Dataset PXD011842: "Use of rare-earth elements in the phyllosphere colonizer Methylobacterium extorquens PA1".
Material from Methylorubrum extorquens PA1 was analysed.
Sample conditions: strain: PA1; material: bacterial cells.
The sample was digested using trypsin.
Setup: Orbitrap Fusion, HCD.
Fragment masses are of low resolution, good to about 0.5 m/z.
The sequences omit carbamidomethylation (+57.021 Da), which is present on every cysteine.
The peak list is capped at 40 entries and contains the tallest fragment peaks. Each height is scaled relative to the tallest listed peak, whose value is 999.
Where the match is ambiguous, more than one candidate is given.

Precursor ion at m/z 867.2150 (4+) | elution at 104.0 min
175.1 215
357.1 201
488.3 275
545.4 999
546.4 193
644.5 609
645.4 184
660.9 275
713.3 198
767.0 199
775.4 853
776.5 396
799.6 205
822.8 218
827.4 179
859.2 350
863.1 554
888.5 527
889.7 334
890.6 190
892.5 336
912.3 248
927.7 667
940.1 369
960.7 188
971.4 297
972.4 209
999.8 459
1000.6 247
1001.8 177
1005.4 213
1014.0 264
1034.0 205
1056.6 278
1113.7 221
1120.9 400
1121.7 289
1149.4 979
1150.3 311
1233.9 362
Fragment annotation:
m/z 175.1: y1
m/z 488.3: y4
m/z 545.4: y5
m/z 546.4: y5 M+1
m/z 644.5: y6
m/z 645.4: y6 M+1
m/z 775.4: y7
m/z 776.5: y7 M+1
m/z 822.8: b26^3
m/z 863.1: precursor-H2O^4
m/z 888.5: y8
m/z 889.7: y8 M+1
m/z 927.7: b19^2
m/z 971.4: b20^2
m/z 999.8: b21^2
m/z 1120.9: b23^2
m/z 1149.4: b24^2
Match: AKQATVAGTAADLAERVEASGLEGPALLMVGEALR
P(correct): 0.90
Calculated mass: 3464.8297 Da
Bond coverage: 12 of 34
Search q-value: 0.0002
Neutral mass: 3464.831 Da